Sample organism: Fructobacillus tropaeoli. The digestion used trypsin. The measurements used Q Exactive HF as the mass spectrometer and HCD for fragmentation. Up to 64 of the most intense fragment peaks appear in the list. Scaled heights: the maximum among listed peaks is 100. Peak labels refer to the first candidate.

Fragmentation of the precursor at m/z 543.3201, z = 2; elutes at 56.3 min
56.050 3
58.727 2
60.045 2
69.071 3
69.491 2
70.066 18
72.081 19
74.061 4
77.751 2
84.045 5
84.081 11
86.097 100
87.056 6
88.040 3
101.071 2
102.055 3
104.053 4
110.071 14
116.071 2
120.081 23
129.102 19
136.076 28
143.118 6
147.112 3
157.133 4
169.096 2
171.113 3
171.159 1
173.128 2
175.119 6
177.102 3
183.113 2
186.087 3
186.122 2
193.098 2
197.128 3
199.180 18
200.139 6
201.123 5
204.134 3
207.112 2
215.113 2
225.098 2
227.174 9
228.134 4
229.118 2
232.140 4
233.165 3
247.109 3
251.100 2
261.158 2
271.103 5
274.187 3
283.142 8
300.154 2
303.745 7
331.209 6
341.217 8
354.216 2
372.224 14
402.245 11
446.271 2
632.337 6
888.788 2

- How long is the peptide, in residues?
  Number of residues: 10.

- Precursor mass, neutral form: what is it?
  A neutral mass of 1084.626 Da follows from (m/z − 1.00728) × 2.

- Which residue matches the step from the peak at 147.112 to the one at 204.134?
  The difference is 57.022, which corresponds to glycine (G), residue mass 57.021.

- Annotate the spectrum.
  147.112 y1
204.134 y2
372.224 y4
632.337 y6
227.174 b2
341.217 b3
129.102 y1-H2O
186.122 y2-H2O
354.216 y4-H2O
199.180 a2
169.096 int PA
200.139 int LN-CO
228.134 int LN
70.066 P immonium
84.081 K-NH3 immonium
86.097 L/I immonium
87.056 N immonium
136.076 Y immonium

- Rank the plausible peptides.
  1. LLNLPYPAGK 98%

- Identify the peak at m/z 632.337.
  You are looking at y6 at m/z 632.337, which corresponds to the last 6 residues (PYPAGK), charge 1+.